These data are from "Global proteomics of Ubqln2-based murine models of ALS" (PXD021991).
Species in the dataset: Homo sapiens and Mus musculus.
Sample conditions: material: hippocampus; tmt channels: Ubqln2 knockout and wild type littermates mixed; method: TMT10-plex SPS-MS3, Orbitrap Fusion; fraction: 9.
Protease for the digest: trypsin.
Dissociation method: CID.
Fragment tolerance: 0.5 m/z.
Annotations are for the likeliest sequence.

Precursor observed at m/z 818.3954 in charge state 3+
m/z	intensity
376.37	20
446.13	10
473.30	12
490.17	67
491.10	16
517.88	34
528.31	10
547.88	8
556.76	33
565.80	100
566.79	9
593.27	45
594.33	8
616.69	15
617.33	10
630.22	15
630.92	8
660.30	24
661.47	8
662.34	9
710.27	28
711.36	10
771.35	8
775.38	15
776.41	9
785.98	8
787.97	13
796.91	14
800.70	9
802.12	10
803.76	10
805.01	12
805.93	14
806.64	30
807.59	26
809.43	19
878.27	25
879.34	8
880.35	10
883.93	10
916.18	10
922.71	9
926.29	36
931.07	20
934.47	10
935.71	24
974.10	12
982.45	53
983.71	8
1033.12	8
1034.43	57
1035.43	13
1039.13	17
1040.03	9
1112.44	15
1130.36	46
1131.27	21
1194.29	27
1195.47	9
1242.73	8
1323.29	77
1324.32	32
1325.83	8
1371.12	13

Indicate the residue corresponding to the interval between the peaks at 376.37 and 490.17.
Gap 113.80: asparagine (N), residue mass 114.04.

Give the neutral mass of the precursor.
Take the m/z, subtract 1.00728, multiply what remains by 3, and you get 2452.164 Da.

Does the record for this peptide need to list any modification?
Yes, as follows: a TMT 6/10/11-plex tag on the N-terminus, carbamidomethylation on C9 and a TMT 6/10/11-plex tag on K18.

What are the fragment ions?
376.37: y1 | 490.17: y2 | 660.30: y4 | 1130.36: y8 | 565.80: y8²⁺ | 630.22: y9²⁺ | 710.27: y10²⁺ | 931.07: y15²⁺ | 446.13: b2 | 593.27: b3 | 878.27: b6 | 1034.43: b8 | 1194.29: b9 | 1323.29: b10 | 926.29: b15²⁺ | 982.45: b16²⁺ | 1112.44: y8-H2O | 662.34: b10²⁺ or a4 | 775.38: y5 or b12²⁺ | 491.10: y2 iso1 | 594.33: b3 iso1 | 661.47: y4 iso1 | 879.34: b6 iso1 | 1035.43: b8 iso1 | 1131.27: y8 iso1 | 1195.47: b9 iso1 | 1324.32: b10 iso1

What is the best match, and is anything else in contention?
[TMT6plex]-SEFPGMGVC[Carbamidomethyl]EPEEDGLNK[TMT6plex] - 99%